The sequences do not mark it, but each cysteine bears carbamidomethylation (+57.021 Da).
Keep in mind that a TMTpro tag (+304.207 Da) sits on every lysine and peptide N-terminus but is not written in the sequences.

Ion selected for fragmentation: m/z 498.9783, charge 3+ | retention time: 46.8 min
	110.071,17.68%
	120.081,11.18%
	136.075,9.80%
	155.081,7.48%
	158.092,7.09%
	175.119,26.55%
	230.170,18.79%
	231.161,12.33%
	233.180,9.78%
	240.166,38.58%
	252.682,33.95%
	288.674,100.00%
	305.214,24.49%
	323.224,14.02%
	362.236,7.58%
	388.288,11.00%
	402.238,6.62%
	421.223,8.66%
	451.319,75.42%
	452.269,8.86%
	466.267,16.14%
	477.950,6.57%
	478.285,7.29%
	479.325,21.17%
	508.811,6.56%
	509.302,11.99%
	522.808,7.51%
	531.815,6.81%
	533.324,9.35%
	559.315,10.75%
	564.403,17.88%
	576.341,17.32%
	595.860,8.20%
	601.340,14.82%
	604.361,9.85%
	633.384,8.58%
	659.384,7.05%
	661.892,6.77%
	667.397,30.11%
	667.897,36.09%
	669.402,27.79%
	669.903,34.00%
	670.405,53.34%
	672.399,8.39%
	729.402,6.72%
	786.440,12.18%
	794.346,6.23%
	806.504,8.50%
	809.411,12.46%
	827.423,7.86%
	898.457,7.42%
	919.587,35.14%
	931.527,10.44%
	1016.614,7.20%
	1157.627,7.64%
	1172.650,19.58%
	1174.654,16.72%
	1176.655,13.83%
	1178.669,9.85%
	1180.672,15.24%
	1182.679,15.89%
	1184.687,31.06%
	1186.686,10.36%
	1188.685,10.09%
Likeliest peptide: RN(+0.98)INQIK, almost certain, 99%
Mods: deamidation on N2; Theoretical neutral mass: 1493.9175 Da; Intensity explained: 34%; Cleavages seen: 6 of 6; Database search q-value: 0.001; From protein: Carboxypeptidase B2 (CPB2, Q96IY4); Stretches of unproven order: none
Fragment annotation:
451.319	y1 +K
564.403	y2 +I
806.504	y4 +NQ
919.587	y5 +I
231.161	b1²⁺ +R
576.341	b2 +N(+0.98)
288.674	b2²⁺
402.238	b4²⁺ +IN
931.527	b5 +Q
466.267	b5²⁺
522.808	b6²⁺ +I
509.302	y6-NH3²⁺
559.315	b2-NH3
672.399	b3-NH3
786.440	b4-NH3
305.214	whole tag

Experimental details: Sample source (organism): Homo sapiens. The proteins were cleaved with trypsin. Tandem mass spectra were obtained on Orbitrap Exploris 480 by means of HCD fragmentation.